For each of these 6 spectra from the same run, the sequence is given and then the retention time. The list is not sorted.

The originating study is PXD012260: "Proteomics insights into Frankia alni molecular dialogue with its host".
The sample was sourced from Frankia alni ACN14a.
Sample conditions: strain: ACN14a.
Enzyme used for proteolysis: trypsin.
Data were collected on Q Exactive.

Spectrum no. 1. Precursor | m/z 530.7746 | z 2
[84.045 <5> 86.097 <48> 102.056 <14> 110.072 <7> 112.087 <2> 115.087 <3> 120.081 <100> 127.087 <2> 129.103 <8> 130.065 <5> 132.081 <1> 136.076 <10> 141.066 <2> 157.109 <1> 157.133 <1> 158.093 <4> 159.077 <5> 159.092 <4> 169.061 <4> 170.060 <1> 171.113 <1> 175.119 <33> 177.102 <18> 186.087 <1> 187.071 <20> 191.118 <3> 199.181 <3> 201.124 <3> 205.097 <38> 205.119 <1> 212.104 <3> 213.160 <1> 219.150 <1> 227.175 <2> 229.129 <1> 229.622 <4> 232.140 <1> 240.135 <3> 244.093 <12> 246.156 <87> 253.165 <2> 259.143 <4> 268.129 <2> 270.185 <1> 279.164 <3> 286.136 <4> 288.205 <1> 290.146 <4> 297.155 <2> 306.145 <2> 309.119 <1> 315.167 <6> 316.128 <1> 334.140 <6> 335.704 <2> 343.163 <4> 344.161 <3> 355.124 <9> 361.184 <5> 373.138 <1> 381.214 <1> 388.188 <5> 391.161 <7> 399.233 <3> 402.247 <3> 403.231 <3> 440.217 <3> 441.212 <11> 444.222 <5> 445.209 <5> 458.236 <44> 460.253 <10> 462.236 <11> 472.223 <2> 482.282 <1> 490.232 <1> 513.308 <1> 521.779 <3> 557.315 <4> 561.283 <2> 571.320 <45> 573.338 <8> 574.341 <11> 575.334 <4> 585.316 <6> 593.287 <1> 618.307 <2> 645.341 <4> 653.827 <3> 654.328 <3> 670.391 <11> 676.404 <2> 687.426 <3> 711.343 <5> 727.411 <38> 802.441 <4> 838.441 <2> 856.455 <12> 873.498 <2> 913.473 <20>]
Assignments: 175.119: y1+, 246.156: y2+, 361.184: y3+, 458.236: y4+, 571.320: y5+, 670.391: y6+, 727.411: y7+, 856.455: y8+, 913.473: y9+, 205.097: b2+, 334.140: b3+, 391.161: b4+, 490.232: b5+, 157.109: y1-H2O+, 158.093: y1-NH3+, 229.129: y2-NH3+, 344.161: y3-NH3+, 441.212: y4-NH3+, 838.441: y8-H2O+, 316.128: b3-H2O+, 472.223: b5-H2O+, 177.102: a2+, 306.145: a3+, 462.236: a5+, 159.077: int(GE-CO), 169.061: int(GE-H2O), 187.071: int(GE), 213.160: int(VL), 244.093: int(GEG), 343.163: int(GEGV), 84.045: immonium E-H2O, 86.097: immonium L/I, 102.056: immonium E, 112.087: immonium R-NH3, 120.081: immonium F
Sequence: FGEGVLPDAR, firm
tR = 40.6 min

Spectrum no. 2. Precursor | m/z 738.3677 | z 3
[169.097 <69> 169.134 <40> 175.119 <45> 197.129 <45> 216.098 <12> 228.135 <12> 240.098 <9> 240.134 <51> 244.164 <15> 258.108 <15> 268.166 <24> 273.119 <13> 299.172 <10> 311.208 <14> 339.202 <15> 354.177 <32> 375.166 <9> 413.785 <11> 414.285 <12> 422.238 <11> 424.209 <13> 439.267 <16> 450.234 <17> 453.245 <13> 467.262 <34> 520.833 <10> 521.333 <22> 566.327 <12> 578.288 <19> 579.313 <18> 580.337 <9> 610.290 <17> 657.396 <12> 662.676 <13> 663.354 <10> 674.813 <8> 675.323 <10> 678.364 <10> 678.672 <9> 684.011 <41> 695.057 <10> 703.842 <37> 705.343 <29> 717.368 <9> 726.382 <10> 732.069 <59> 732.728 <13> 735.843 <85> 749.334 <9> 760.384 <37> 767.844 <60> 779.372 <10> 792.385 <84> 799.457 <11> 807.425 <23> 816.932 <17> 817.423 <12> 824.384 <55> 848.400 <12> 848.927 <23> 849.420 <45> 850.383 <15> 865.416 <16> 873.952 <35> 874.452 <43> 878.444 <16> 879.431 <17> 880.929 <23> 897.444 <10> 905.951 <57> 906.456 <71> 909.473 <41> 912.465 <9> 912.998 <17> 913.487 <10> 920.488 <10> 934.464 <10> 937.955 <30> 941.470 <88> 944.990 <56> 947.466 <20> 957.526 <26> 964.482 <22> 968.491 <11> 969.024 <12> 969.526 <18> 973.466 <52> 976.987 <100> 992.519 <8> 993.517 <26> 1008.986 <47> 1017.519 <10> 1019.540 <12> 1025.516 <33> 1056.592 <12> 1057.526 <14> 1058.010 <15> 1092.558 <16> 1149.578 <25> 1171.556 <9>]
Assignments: 175.119: y1+, 610.290: y9++, 674.813: y10++, 767.844: y12++, 824.384: y13++, 880.929: y14++, 937.955: y15++, 973.466: y16++, 1008.986: y17++, 705.343: y18+++, 197.129: b2+, 268.166: b3+, 339.202: b4+, 453.245: b5+, 566.327: b6+, 578.288: y9-CH4SO++, 735.843: y12-CH4SO++, 792.385: y13-CH4SO++, 848.927: y14-CH4SO++, 905.951: y15-CH4SO++, 941.470: y16-CH4SO++, 976.987: y17-CH4SO++, 169.134: a2+, 311.208: a4+, 240.134: int(PAA), 299.172: int(ANL), 354.177: int(PAAN), 467.262: int(PAANL), 906.456: y15-CH4SO++ 13C
Sequence: VPAANLIGEEFRGM[+15.9949]NYLM[+15.9949]R, firm
Probably co-isolated: QEGNHTVVVVGGEIDVYTAPK (3+, m/z 738.04): 244.164: y2+, 258.108: b2+, 579.313: y5+, 865.416: b8+, 964.482: b9+, 1092.558: y10+, 1149.578: y11+
tR = 49.7 min

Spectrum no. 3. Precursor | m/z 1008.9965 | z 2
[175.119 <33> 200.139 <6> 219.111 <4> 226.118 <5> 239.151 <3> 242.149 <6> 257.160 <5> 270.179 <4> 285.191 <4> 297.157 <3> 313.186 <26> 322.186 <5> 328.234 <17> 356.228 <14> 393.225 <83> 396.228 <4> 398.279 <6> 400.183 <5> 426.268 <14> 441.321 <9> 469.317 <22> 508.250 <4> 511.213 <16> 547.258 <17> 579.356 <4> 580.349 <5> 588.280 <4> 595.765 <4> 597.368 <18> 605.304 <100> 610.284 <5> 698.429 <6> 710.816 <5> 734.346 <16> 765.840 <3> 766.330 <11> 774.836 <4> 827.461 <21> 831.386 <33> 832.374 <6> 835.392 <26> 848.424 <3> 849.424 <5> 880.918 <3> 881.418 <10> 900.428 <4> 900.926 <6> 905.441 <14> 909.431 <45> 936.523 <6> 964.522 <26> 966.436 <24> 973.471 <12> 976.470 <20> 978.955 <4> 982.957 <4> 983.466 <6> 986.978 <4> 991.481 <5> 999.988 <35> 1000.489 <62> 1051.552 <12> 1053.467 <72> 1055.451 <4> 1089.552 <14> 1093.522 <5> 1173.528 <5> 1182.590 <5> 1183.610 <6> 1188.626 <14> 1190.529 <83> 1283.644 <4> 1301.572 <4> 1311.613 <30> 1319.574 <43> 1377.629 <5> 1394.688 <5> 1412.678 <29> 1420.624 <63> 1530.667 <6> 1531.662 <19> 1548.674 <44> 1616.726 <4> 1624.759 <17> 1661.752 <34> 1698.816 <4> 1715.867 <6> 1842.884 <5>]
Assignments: 175.119: y1+, 322.186: y2+, 393.225: y3+, 508.250: y4+, 605.304: y5+, 734.346: y6+, 835.392: y7+, 966.436: y8+, 1053.467: y9+, 1190.529: y10+, 595.765: y10++, 1319.574: y11+, 1420.624: y12+, 710.816: y12++, 1548.674: y13+, 774.836: y13++, 1661.752: y14+, 831.386: y14++, 880.918: y15++, 909.431: y16++, 973.471: y17++, 200.139: b2+, 257.160: b3+, 356.228: b4+, 469.317: b5+, 597.368: b6+, 698.429: b7+, 827.461: b8+, 964.522: b9+, 1051.552: b10+, 1182.590: b11+, 1283.644: b12+, 1412.678: b13+, 1624.759: b15+, 1842.884: b17+, 588.280: y5-NH3+, 1301.572: y11-H2O+, 1530.667: y13-H2O+, 1531.662: y13-NH3+, 765.840: y13-H2O++, 766.330: y13-NH3++, 900.428: y16-H2O++, 900.926: y16-NH3++, 239.151: b3-H2O+, 579.356: b6-H2O+, 580.349: b6-NH3+, 1394.688: b13-H2O+, 328.234: a4+, 441.321: a5+, 936.523: a9+, 999.988: precursor-H2O++, 1000.489: precursor-NH3++, 219.111: int(AF), 242.149: int(LQ), 270.179: int(GVL), 285.191: int(KGV), 398.279: int(KGVL)
Sequence: AKGVLQTEHSMTEPDAFR, firm
tR = 30.2 min

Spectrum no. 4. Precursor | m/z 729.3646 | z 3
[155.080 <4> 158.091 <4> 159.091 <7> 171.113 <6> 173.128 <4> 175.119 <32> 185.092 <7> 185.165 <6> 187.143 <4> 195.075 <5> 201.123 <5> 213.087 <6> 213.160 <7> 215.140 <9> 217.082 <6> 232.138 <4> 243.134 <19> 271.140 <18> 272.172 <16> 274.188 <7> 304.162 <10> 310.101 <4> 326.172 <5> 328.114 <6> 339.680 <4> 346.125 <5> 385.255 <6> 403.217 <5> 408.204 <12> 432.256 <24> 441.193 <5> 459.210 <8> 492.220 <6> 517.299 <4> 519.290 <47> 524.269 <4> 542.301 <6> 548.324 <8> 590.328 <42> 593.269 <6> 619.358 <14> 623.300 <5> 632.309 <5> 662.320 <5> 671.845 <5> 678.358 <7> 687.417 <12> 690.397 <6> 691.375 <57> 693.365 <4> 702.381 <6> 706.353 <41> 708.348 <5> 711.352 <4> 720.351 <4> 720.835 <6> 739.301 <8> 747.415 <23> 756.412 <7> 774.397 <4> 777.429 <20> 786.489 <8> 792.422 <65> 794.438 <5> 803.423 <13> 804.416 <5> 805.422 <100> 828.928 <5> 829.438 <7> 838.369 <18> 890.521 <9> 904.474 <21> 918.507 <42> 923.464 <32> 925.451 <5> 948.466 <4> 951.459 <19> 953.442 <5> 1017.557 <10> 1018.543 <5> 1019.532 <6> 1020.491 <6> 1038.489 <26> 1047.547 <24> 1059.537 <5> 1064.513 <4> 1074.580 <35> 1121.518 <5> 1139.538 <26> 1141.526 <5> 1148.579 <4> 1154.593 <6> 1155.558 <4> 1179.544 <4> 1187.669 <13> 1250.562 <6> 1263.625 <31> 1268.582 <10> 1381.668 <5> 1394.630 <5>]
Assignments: 175.119: y1+, 274.188: y2+, 432.256: y4+, 519.290: y5+, 590.328: y6+, 691.375: y7+, 792.422: y8+, 923.464: y9+, 1038.489: y10+, 1139.538: y11+, 1268.582: y12+, 1381.668: y13+, 492.220: b4+, 593.269: b5+, 706.353: b6+, 805.422: b7+, 403.217: b7++, 918.507: b8+, 1047.547: b9+, 1263.625: b11+, 158.091: y1-NH3+, 1121.518: y11-H2O+, 1250.562: y12-H2O+, 925.451: y18-NH3++, 678.358: a6+, 777.429: a7+, 173.128: int(TV-CO), 185.165: int(LV-CO), 187.143: int(TL-CO), 201.123: int(TV), 213.160: int(LV), 215.140: int(TL), 217.082: int(DT), 243.134: int(LE), 328.114: int(ETD-H2O), 346.125: int(ETD), 459.210: int(LETD)
Sequence: YRGDTLVLETDMTTASGTVR, firm
Probably co-isolated: AAQLGLTTAVVEER (2+, m/z 729.40): 271.140: b3+, 304.162: y2+, 702.381: y6+, 803.423: y7+, 904.474: y8+, 1017.557: y9+, 1074.580: y10+, 1187.669: y11+
tR = 44.0 min

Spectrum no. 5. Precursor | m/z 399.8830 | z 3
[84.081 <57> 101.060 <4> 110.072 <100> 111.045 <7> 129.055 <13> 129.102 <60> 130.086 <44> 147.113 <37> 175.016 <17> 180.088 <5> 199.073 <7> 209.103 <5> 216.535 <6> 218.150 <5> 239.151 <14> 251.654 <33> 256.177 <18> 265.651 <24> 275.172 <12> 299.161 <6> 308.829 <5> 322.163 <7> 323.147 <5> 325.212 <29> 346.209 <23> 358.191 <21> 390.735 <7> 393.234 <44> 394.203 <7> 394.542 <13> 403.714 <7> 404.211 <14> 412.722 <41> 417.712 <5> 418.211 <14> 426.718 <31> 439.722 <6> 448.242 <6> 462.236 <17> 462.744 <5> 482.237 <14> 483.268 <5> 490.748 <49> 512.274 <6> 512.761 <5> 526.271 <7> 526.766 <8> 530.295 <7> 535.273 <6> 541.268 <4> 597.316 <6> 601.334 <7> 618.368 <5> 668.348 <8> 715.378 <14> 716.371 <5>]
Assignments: 147.113: y1+, 218.150: y2+, 275.172: y3+, 346.209: y4+, 483.268: y5+, 597.316: y6+, 299.161: y6++, 668.348: y7+, 256.177: b2+, 393.234: b3+, 530.295: b4+, 265.651: b4++, 601.334: b5+, 715.378: b6+, 358.191: b6++, 426.718: b7++, 462.236: b8++, 490.748: b9++, 526.271: b10++, 129.102: y1-H2O+, 130.086: y1-NH3+, 541.268: y10-NH3++, 239.151: b2-NH3+, 417.712: b7-H2O++, 418.211: b7-NH3++, 482.237: b9-NH3++, 394.203: precursor-NH3+++, 209.103: int(HA), 323.147: int(HAN), 84.081: immonium K-NH3, 110.072: immonium H
Sequence: VRHHANHAGAK, firm
tR = 3.0 min

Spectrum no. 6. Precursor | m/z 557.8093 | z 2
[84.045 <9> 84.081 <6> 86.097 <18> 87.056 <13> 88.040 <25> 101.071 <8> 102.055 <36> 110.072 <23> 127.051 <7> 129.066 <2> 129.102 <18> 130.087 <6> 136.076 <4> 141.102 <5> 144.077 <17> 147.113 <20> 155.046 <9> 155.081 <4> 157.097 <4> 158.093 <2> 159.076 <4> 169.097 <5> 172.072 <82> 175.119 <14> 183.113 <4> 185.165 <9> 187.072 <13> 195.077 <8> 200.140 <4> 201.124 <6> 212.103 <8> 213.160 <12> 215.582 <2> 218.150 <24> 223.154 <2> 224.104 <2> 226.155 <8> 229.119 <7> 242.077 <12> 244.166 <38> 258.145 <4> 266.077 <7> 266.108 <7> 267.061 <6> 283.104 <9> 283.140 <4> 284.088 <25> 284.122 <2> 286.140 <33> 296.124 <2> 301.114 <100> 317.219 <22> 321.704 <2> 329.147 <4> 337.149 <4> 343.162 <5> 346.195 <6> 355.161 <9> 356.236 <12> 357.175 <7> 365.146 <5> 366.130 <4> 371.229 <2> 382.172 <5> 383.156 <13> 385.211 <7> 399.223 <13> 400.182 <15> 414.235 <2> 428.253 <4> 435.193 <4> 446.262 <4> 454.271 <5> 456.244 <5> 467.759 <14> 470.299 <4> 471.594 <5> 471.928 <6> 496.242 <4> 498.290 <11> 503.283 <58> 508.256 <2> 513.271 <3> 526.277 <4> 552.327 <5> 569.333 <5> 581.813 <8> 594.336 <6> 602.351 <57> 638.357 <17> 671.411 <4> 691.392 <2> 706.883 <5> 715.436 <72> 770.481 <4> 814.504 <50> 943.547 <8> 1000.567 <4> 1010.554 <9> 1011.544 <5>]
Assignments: 147.113: y1+, 218.150: y2+, 317.219: y3+, 446.262: y4+, 503.283: y5+, 602.351: y6+, 715.436: y7+, 814.504: y8+, 943.547: y9+, 1000.567: y10+, 172.072: b2+, 301.114: b3+, 400.182: b4+, 513.271: b5+, 129.102: y1-H2O+, 130.087: y1-NH3+, 200.140: y2-H2O+, 201.124: y2-NH3+, 428.253: y4-H2O+, 155.046: b2-NH3+, 283.104: b3-H2O+, 284.088: b3-NH3+, 382.172: b4-H2O+, 383.156: b4-NH3+, 496.242: b5-NH3+, 87.056: a1+, 144.077: a2+, 157.097: int(VG), 159.076: int(GE-CO), 185.165: int(VL-CO), 187.072: int(GE), 213.160: int(VL), 229.119: int(EV), 286.140: int(GEV), 357.175: int(GEVA), 385.211: int(VGEV), 399.223: int(GEVL), 84.045: immonium E-H2O, 84.081: immonium K-NH3, 86.097: immonium L/I, 102.055: immonium E
Sequence: NGEVLVGEVAK, firm
tR = 32.9 min